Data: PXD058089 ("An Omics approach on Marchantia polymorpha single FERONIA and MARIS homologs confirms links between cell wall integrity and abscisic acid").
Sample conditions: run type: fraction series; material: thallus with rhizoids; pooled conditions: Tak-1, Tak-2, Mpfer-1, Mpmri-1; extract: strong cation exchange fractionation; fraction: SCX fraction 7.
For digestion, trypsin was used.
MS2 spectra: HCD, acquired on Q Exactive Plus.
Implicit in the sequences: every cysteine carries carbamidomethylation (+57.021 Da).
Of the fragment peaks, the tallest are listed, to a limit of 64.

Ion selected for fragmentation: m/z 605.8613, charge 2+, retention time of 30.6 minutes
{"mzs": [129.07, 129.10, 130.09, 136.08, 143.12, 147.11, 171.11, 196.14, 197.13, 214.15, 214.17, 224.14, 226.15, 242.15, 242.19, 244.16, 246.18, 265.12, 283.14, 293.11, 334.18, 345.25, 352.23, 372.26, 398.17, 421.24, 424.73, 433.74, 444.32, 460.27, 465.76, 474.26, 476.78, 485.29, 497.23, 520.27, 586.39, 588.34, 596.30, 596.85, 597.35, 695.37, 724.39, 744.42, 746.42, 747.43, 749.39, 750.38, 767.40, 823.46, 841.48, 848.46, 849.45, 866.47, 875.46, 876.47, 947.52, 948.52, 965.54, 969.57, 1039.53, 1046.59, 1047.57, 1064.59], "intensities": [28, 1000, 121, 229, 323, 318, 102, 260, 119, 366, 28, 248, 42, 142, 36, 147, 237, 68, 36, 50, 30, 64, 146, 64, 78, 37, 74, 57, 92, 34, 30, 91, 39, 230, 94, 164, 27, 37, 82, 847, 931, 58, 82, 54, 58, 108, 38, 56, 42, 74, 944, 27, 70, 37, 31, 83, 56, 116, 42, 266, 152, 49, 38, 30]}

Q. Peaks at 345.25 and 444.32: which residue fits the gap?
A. The gap equals 99.07 and corresponds to valine (V), which has a residue mass of 99.07.

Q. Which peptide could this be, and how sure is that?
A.
* QIKPGQDVVVK - 0.99

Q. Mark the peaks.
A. 129.10 = y1-H2O+, 130.09 = y1-NH3+, 147.11 = y1+, 214.15 = a2+, 224.14 = b2-H2O+, 226.15 = internal-KP, 242.15 = b2+, 242.19 = internal-IK, 246.18 = y2+, 283.14 = internal-PGQ, 345.25 = y3+, 352.23 = b3-H2O+, 398.17 = internal-PGQD, 421.24 = y8++, 424.73 = b8-H2O++, 433.74 = b8++, 444.32 = y4+, 474.26 = b9-H2O++, 476.78 = y9-NH3++, 485.29 = y9++, 497.23 = internal-PGQDV, 596.30 = internal-PGQDVV, 596.85 = precursor-H2O++, 597.35 = precursor-NH3++, 744.42 = y7+, 749.39 = b7-H2O+, 750.38 = b7-NH3+, 767.40 = b7+, 823.46 = y8-H2O+, 841.48 = y8+, 848.46 = b8-H2O+, 849.45 = b8-NH3+, 866.47 = b8+, 947.52 = b9-H2O+, 948.52 = b9-NH3+, 965.54 = b9+, 969.57 = y9+, 1046.59 = b10-H2O+, 1047.57 = b10-NH3+

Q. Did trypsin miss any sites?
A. The peptide contains none.

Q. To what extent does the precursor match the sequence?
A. The error is -0.1 ppm, given a calculated m/z of 605.8613.